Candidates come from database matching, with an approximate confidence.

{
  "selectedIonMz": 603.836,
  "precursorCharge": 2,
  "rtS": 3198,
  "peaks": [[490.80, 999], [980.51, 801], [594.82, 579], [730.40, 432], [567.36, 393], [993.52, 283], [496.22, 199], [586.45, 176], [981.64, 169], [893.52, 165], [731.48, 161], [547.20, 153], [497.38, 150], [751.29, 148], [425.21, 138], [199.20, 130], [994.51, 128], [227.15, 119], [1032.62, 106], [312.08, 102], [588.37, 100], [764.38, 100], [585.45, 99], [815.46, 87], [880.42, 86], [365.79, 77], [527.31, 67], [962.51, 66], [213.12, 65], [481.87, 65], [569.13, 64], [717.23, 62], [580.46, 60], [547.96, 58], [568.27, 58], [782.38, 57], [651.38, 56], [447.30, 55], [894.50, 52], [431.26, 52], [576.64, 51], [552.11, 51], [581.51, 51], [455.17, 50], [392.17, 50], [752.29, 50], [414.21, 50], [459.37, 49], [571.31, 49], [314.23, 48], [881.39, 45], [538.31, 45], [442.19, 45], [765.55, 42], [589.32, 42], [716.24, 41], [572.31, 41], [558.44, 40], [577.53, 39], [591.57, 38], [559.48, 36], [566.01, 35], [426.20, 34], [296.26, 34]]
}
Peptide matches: {"LISYYAALHR": 0.99}
Modified residues: none
Elemental formula: C57H87N15O14
Theoretical neutral mass: 1205.6557 Da
Backbone bonds with an ion: 9 of 9
From protein: Glutamine--fructose-6-phosphate aminotransferase [isomerizing] (glmS, P64227)
Organism: Staphylococcus aureus
Observed mass: 1205.657 Da
Specificity: one end was not made by the enzyme
Peak annotations: y8++ (490.80); y8 (980.51); precursor-H2O++ (594.82); y6 (730.40); y5 (567.36); y4 (496.22); y8 iso1 (981.64); y7 (893.52); y6 iso1 (731.48); y9++ (547.20); y3 (425.21); a2 (199.20); b2 (227.15); b9 (1032.62); y2 (312.08); b7-H2O (764.38); y6++ (365.79); y8-H2O (962.51); y5 iso1 (568.27); b7 (782.38); y7++ (447.30); y7 iso1 (894.50); b4-H2O (459.37); b3 (314.23); b7-H2O iso1 (765.55); y3 iso1 (426.20); b3-H2O (296.26)

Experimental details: Organism of origin: Staphylococcus aureus subsp. aureus str. Newman. The sample: strain: Newman; material: cells; medium: chemically defined medium without methionine; treatment: methionine addition after methionine deprivation; dose: 10 mM methionine; time: 240 min after methionine addition; method: Orbitrap Elite, label-free. The digestion used trypsin. Fragmentation = CID. Fragment m/z values are accurate only to about 0.5.